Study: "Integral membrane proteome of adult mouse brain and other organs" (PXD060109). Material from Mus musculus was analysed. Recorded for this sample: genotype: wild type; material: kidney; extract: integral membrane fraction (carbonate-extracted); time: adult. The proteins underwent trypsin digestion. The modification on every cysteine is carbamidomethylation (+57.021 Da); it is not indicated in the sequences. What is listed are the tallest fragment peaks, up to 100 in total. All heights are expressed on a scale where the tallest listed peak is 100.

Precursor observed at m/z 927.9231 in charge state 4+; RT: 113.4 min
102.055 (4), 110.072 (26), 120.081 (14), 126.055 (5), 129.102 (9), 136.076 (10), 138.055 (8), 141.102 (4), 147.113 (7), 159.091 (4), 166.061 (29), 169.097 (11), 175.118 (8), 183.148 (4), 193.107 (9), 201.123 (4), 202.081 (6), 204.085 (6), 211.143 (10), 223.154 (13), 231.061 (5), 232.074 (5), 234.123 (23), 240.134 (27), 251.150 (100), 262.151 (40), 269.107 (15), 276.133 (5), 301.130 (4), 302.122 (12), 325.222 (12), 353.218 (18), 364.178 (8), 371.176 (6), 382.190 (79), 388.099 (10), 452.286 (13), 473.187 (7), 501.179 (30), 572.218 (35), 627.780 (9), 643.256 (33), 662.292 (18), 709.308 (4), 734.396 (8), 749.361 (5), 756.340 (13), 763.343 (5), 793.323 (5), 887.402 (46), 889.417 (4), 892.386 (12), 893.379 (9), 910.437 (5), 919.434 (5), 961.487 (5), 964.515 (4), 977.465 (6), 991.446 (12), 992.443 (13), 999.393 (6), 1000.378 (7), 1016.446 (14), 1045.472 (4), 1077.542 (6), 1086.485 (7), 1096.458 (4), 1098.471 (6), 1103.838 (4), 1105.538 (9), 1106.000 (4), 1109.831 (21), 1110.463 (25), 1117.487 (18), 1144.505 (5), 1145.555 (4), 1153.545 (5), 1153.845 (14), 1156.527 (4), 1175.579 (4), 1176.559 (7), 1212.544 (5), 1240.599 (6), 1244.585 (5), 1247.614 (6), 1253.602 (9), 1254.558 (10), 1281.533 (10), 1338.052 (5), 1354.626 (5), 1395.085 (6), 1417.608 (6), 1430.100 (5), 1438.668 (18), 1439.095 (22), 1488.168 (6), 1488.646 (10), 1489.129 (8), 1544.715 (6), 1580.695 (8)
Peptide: IHMPAALVSNLCDDKYNWYYHTEPQPGMDSR (0.99)
Monoisotopic mass: 3707.6596 Da; Precursor error: +1.0 ppm; Bonds covered: 16 of 30; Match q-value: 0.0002; Species: Mus musculus; Observed mass: 3707.663 Da
Annotated peaks: y1 (175.118) | y2 (262.151) | y6 (662.292) | y8 (887.402) | y9 (1016.446) | y10 (1117.487) | y11 (1254.558) | y11^2 (627.780) | y12 (1417.608) | y12^2 (709.308) | y13 (1580.695) | y17^2 (1086.485) | y20^2 (1281.533) | y21^2 (1338.052) | y21^3 (892.386) | y22^2 (1395.085) | y24^2 (1488.168) | y24^3 (992.443) | y28^3 (1109.831) | b2 (251.150) | b3 (382.190) | b7 (734.396) | y23-NH3^2 (1430.100) | b3-H2O (364.178) | a2 (223.154) | internal PA-CO (141.102) | internal PA (169.097) | internal SN (202.081) | internal DD (231.061) | internal PAA (240.134) | internal HM (269.107) | internal NW (301.130) | internal PAAL (353.218) | internal MPAA (371.176) | internal PAALV (452.286) | Imm-E (102.055) | Imm-H (110.072) | Imm-Y (136.076) | Imm-W (159.091)